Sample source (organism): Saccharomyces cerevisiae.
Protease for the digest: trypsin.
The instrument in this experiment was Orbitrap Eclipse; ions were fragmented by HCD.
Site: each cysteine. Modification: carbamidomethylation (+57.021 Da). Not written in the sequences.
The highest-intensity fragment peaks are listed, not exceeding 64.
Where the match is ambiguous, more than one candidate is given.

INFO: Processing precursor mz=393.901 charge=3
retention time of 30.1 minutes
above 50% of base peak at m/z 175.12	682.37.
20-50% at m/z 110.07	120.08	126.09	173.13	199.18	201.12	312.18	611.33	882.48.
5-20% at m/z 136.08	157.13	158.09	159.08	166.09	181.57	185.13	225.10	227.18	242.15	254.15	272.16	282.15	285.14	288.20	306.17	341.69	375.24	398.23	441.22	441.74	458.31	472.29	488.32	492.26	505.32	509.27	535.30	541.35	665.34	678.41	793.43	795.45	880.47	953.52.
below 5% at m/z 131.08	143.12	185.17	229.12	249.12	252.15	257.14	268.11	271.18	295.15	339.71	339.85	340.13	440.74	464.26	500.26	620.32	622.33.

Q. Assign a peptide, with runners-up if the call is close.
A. {"ILASIAK[Acetyl]EHR": "secure"}

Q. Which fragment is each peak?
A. imm H 110.07, imm K(ac)-NH3 126.09, int(AS-CO) 131.08, imm K(ac) 143.12, int(LA-CO) 157.13, y1-NH3 158.09, int(AS) 159.08, int(SI-CO) 173.13, y1 175.12, int(LA) 185.13, a2 199.18, int(SI) 201.12, b2 227.18, int(AK[Acetyl]) 242.15, int(LAS-H2O) 254.15, int(LAS) 272.16, y2-NH3 295.15, y4++ 306.17, y2 312.18, y5++ 341.69, y6++ 398.23, y3 441.22, y7++ 441.74, y4 611.33, y5-NH3 665.34, y5 682.37, y6 795.45, y7 882.48, y8 953.52